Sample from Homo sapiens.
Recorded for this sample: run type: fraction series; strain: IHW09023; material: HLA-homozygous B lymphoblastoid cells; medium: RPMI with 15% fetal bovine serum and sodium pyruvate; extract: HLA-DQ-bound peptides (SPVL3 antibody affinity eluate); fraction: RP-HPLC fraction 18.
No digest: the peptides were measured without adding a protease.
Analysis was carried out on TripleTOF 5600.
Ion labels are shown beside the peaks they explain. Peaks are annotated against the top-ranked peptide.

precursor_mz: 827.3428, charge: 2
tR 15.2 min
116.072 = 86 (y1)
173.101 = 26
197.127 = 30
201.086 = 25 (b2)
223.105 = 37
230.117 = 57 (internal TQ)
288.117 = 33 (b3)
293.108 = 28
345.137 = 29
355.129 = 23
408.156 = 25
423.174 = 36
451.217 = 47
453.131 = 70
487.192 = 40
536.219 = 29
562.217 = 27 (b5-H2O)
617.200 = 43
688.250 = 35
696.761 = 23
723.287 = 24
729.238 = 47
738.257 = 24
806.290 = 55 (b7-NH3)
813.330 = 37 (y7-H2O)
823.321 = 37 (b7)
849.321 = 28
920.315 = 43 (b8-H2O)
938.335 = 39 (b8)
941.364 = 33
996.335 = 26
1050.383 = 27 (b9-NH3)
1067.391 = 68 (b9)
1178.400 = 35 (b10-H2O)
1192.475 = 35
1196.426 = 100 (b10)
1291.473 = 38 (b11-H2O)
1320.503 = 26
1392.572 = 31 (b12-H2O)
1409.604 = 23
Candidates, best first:
  AESYENEDEELTQP | 0.99
Molecular formula: C68H100N16O32
Calculated mass: 1652.6690 Da
Explained intensity: 48%
Backbone bonds with an ion: 7 of 13
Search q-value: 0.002
Organism: Homo sapiens
Precursor neutral mass: 1652.671 Da